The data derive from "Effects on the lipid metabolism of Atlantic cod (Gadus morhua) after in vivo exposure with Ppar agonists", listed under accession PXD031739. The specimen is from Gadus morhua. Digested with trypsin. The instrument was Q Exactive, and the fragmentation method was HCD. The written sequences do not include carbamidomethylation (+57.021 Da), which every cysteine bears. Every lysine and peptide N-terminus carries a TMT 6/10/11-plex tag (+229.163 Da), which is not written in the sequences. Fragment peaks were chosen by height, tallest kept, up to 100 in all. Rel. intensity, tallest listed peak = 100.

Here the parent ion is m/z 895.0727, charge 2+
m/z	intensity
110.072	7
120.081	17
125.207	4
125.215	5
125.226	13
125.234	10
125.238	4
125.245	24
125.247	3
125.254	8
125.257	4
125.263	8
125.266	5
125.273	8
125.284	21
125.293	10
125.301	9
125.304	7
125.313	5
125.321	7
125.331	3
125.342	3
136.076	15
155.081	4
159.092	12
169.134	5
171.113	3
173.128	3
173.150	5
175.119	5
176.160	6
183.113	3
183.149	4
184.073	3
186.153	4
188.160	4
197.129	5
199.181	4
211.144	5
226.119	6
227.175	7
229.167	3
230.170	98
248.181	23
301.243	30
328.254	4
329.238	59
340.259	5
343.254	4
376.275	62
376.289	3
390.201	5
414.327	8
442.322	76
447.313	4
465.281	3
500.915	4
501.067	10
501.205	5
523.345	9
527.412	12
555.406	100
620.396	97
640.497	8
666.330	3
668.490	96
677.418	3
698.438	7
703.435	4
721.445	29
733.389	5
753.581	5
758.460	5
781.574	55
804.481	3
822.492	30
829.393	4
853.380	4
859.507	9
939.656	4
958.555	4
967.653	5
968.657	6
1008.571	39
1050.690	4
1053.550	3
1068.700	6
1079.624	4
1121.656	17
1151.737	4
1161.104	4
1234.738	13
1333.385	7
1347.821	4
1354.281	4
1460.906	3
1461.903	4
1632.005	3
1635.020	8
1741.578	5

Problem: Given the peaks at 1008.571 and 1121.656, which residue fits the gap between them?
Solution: A gap of 113.085 fits leucine or isoleucine (L/I), residue mass 113.084.

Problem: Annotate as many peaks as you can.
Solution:
  120.081 imm. F
  159.092 imm. W
  199.181 internal-LL-CO
  227.175 internal-LL
  230.170 intact tag
  301.243 a1
  329.238 b1
  340.259 internal-LLL
  376.275 y1
  414.327 a2
  442.322 b2
  523.345 y2
  527.412 a3
  555.406 b3
  620.396 y3
  640.497 a4
  668.490 b4
  703.435 y4-H2O
  721.445 y4
  753.581 a5
  781.574 b5
  804.481 y5-H2O
  822.492 y5
  939.656 a6
  967.653 b6
  1008.571 y6
  1050.690 b7-H2O
  1068.700 b7
  1121.656 y7
  1151.737 b8-H2O
  1234.738 y8
  1347.821 y9
  1460.906 y10
  1461.903 y10 M+1

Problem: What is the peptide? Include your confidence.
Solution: {"VLLLIWTTPFK": "99%"}